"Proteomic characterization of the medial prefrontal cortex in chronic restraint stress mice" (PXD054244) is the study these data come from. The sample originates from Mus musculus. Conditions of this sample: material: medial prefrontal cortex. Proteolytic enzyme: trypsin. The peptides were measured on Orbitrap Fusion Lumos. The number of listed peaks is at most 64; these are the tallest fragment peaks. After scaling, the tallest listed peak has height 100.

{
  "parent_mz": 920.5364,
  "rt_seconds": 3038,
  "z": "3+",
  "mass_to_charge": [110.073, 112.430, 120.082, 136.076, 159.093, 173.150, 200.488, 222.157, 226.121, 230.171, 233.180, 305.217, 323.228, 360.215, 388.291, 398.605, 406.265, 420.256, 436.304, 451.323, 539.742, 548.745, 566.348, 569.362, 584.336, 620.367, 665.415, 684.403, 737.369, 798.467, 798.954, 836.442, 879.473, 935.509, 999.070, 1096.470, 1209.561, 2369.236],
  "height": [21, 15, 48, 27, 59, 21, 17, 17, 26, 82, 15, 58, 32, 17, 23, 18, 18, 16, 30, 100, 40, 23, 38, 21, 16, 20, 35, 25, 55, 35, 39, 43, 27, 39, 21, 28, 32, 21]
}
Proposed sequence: [+304.2071]-TTDDVVK[+304.2071]VEVWDVVDK[+304.2071]
How sure: 0.90
PTMs: a TMTpro tag on the N-terminus, a TMTpro tag on K7 and a TMTpro tag on K16
Mass error: +10.8 ppm
Intensity explained: 41%
Bond coverage: 9 of 15
Protein: Rab-like protein 6 (Rabl6, Q5U3K5)
Position in protein: 89-104
Measured neutral mass: 2758.587 Da
Order not fixed by the main ion series: T2-D4, V8-E9, V10-V13
Assigned peaks: 451.323 y1 | 159.093 immonium W | 305.217 intact tag | 737.369 b4 | 836.442 b5 | 935.509 b6 | 566.348 y2 | 665.415 y3 | 798.467 b9 2+ | 684.403 b7 2+ | 406.265 b1